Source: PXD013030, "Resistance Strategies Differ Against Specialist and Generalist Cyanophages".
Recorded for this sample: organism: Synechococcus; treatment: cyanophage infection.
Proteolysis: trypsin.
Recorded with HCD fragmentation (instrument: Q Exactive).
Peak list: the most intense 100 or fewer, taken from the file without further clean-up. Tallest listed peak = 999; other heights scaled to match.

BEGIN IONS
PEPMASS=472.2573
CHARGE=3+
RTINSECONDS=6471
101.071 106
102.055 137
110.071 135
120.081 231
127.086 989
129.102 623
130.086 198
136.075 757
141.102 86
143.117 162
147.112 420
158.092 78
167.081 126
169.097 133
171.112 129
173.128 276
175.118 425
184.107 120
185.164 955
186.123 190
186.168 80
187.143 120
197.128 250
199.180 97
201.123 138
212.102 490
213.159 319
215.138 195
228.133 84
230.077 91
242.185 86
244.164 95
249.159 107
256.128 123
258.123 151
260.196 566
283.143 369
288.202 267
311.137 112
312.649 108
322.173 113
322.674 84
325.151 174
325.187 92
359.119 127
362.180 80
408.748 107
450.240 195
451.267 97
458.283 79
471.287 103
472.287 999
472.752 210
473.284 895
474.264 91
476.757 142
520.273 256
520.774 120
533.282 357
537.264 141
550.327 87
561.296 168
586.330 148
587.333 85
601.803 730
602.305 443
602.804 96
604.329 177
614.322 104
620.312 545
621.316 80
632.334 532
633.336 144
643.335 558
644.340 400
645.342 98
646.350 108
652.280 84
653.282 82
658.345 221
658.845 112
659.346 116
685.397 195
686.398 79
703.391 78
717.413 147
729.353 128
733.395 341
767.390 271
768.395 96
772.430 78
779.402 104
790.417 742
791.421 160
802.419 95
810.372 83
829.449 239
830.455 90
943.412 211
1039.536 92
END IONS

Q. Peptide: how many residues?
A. 12 residues long.

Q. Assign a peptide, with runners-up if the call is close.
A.
  VLYSK[Carbamidomethyl]YAGTDIK (highly likely)

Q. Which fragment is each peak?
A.
129.10 → y_1-H2O
130.09 → y_1-NH3
136.08 → Imm-Y
147.11 → y_1
185.16 → a_2
186.17 → a_2 isotope
213.16 → b_2
242.19 → y_2-H2O
260.20 → y_2
476.76 → y_8++
520.27 → y_9++
520.77 → y_9++ isotope
601.80 → y_10++
602.31 → y_10++ isotope
602.80 → y_10++ 2nd isotope
604.33 → y_6
658.35 → y_11++
658.85 → y_11++ isotope
659.35 → y_11++ 2nd isotope
767.39 → y_7
768.40 → y_7 isotope
1039.54 → y_9